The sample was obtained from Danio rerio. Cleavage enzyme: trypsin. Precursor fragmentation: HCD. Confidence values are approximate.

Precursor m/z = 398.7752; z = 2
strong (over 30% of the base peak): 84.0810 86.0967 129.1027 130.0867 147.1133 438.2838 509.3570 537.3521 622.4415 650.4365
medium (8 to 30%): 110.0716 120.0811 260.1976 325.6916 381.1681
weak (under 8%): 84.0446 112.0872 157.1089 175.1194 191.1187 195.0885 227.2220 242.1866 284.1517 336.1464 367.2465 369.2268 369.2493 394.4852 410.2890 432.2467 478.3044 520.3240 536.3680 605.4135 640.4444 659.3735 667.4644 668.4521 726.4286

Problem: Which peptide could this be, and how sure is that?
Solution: RPIAVIK
Confidence in the match: secure
Could also be: nothing close

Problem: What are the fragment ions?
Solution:
- immonium K-NH3, 84.08
- immonium L/I, 86.10
- immonium R-NH3, 112.09
- y1-H2O+, 129.10
- y1-NH3+, 130.09
- y1+, 147.11
- y2-H2O+, 242.19
- y2+, 260.20
- b3+, 367.25
- a4+, 410.29
- b4+, 438.28
- a5+, 509.36
- b5-NH3+, 520.32
- b5+, 537.35
- a6+, 622.44
- y6+, 640.44
- b6+, 650.44